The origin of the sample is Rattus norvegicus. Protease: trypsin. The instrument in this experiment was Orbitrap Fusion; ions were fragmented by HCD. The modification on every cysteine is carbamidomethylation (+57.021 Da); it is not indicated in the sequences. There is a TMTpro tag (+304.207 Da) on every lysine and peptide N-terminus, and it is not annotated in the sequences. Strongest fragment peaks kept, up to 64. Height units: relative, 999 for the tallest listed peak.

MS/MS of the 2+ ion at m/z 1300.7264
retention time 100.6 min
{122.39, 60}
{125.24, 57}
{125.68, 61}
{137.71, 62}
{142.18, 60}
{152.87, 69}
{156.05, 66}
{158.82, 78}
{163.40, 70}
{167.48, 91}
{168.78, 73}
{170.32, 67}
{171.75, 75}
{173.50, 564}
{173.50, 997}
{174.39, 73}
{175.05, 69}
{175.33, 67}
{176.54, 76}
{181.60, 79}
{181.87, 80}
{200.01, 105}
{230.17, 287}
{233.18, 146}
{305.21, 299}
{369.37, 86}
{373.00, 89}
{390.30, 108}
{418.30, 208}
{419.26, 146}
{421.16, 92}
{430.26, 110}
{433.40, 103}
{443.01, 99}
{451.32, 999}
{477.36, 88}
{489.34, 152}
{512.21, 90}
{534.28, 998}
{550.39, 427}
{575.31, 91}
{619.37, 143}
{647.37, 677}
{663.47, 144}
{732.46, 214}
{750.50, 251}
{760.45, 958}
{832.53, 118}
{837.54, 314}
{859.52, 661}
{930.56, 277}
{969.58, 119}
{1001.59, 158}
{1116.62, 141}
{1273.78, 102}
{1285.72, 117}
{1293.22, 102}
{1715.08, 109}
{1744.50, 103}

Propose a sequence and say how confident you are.
NDLLVAADSITNTMSSLVK
Conf.: 0.99

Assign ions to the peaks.
451.32 y1 +K, 550.39 y2 +V, 663.47 y3 +L, 750.50 y4 +S, 837.54 y5 +S, 419.26 b1 +N, 534.28 b2 +D, 647.37 b3 +L, 760.45 b4 +L, 859.52 b5 +V, 930.56 b6 +A, 1001.59 b7 +A, 1116.62 b8 +D, 619.37 a3, 732.46 a4, 305.21 cleaved tag

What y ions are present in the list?
y1, y2, y3, y4 and y5.